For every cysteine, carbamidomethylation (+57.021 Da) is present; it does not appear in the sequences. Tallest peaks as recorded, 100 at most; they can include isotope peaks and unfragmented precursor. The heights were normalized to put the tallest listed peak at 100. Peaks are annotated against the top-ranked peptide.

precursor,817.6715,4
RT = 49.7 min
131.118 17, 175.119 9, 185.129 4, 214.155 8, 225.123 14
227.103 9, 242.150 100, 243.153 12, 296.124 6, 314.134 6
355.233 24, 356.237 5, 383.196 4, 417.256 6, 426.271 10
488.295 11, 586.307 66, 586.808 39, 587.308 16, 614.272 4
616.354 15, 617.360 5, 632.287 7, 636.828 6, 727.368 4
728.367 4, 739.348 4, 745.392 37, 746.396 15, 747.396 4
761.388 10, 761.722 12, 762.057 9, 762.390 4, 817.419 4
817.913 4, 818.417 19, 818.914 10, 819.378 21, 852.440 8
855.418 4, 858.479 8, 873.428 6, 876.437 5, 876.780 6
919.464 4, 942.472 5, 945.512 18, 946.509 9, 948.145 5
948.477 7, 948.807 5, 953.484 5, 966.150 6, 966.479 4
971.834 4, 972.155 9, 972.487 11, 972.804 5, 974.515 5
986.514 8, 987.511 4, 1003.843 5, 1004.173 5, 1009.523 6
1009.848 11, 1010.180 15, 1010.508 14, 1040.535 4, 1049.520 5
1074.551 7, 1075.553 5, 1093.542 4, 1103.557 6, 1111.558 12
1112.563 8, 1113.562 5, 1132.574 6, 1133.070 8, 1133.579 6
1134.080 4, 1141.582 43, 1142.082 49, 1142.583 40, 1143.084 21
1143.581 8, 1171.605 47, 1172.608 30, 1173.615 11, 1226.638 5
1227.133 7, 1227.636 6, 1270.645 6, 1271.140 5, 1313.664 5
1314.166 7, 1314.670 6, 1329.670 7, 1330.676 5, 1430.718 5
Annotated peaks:
- 945.512: y(8)
- 1074.551: y(9)
- 1171.605: y(10)
- 586.307: y(10)^2
- 636.828: y(11)^2
- 1329.670: y(12)
- 1430.718: y(13)
- 1141.582: y(20)^2
- 761.388: y(20)^3
- 1226.638: y(22)^2
- 1313.664: y(24)^2
- 948.145: y(26)^3
- 971.834: y(27)^3
- 1009.523: y(28)^3
- 242.150: b(2)
- 355.233: b(3)
- 426.271: b(4)
- 873.428: b(9)
- 986.514: b(10)
- 919.464: b(17)^2
- 1132.574: y(20)-18^2
- 225.123: b(2)-17
- 855.418: b(9)-18
- 1040.535: b(20)-17^2
- 214.155: a(2)
- 296.124: internal PES-18
- 314.134: internal PES
- 356.237: internal AKR
- 739.348: internal PERPCV
- 243.153: b(2)+i
- 586.808: y(10)^2+i
- 587.308: y(10)^2+2i
- 761.722: y(20)^3+i
- 762.057: y(20)^3+2i
- 762.390: y(20)^3+3i
- 946.509: y(8)+i
- 948.477: y(26)^3+i
- 948.807: y(26)^3+2i
- 987.511: b(10)+i
- 1075.553: y(9)+i
- 1133.070: y(20)-18^2+i
- 1133.579: y(20)-18^2+2i
- 1134.080: y(20)-18^2+3i
- 1142.082: y(20)^2+i
- 1142.583: y(20)^2+2i
- 1143.084: y(20)^2+3i
- 1172.608: y(10)+i
- 1173.615: y(10)+2i
- 1227.133: y(22)^2+i
- 1227.636: y(22)^2+2i
- 1314.166: y(24)^2+i
- 1314.670: y(24)^2+2i
- 1330.676: y(12)+i
Possible peptides: {"IQIASESSGIPERPCVLTGTPESIEQ[+0.9840]AKRL": "90%"}
PTMs: deamidation on Q26
Precursor mass error: -7.6 ppm
Explained intensity: 66%
Protein: Far upstream element-binding protein 3 (FUBP3, Q96I24)
Protein positions: 111-140
Neutral mass: 3266.657 Da
Order not shown by the fragments: I1-Q2, S5-E6, P11-L17, S23-L30

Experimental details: The sample was prepared from Homo sapiens. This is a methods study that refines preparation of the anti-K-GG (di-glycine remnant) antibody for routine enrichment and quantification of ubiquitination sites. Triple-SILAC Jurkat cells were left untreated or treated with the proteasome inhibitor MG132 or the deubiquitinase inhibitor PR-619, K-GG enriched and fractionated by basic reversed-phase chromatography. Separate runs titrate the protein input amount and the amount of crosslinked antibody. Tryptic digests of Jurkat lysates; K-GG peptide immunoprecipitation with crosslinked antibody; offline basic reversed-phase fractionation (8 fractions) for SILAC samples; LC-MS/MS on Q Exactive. Recorded for this sample: strain: Jurkat; extract: K-GG peptide immunoprecipitation; method: SILAC triple labelling (light/medium/heavy), basic reversed-phase fractionation; fraction: basic reversed-phase fraction 6. Peptide fragmentation: HCD.